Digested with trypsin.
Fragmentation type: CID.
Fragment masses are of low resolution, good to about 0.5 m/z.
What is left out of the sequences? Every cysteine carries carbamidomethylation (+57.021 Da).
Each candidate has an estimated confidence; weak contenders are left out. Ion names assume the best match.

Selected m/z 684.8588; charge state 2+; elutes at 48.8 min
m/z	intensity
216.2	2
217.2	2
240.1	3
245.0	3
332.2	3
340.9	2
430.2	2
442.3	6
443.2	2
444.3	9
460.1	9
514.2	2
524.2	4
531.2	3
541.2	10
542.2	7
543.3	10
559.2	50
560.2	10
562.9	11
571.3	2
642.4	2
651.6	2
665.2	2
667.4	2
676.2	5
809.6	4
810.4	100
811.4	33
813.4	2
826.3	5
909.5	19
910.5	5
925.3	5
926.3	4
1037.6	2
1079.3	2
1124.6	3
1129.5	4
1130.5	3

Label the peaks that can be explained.
y2 at 240.1 | y4 at 444.3 | y5 at 543.3 | y6 at 642.4 | y8 at 810.4 | y9 at 909.5 | y10 at 1037.6 | y11 at 1124.6 | y11++ at 562.9 | b2 at 245.0 | b3 at 332.2 | b4 at 460.1 | b5 at 559.2 | b8 at 826.3 | b11 at 1129.5 | b5-H2O at 541.2 | a2 at 217.2 | a5 at 531.2 | b5 iso1 at 560.2 | y8 iso1 at 811.4 | y9 iso1 at 910.5 | b11 iso1 at 1130.5

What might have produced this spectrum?
DESQVPAVVGFSK[+6.0201] [very high, 99%]

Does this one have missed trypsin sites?
None.